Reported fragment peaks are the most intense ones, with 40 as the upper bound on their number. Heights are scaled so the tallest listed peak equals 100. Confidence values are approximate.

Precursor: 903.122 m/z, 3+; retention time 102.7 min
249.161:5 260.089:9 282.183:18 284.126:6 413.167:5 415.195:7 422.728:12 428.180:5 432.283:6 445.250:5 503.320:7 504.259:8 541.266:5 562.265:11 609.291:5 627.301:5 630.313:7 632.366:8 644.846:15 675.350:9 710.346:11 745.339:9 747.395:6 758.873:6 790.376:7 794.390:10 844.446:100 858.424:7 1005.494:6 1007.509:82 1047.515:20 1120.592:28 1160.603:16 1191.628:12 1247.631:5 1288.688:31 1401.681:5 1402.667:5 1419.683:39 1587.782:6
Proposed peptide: ASQQFIDKEISGDPAIYPDEATLAK, 99%
PTMs: none | Molecular formula: C120H187N29O42 | Calculated monoisotopic mass: 2706.3388 Da | Share of listed intensity explained: 91% | Cleavages seen: 16 of 24 | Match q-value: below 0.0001 | Precursor neutral mass: 2706.344 Da | Order not shown by the fragments: A1-Q4, K8-E9, G12-D13, T22-K25
Peak annotations: 260.089 is SGD internal, 282.183 is PAI internal, 284.126 is DPA internal, 413.167 is PDEA internal, 415.195 is b4+, 422.728 is y8++, 432.283 is y4+, 445.250 is PAIY internal, 503.320 is y5+, 504.259 is y9++, 562.265 is b5+, 627.301 is PDEATL internal, 632.366 is y6+, 644.846 is y12++, 675.350 is b6+, 710.346 is b13++, 747.395 is y7+, 758.873 is b14++, 790.376 is b7+, 794.390 is b15++, 844.446 is y8+, 1007.509 is y9+, 1047.515 is b9+, 1120.592 is y10+, 1160.603 is b10+, 1191.628 is y11+, 1247.631 is b11+, 1288.688 is y12+, 1401.681 is b13-H2O+, 1402.667 is b13-NH3+, 1419.683 is b13+, 1587.782 is b15+

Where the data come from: Cleaved with trypsin. These spectra were measured on Q Exactive.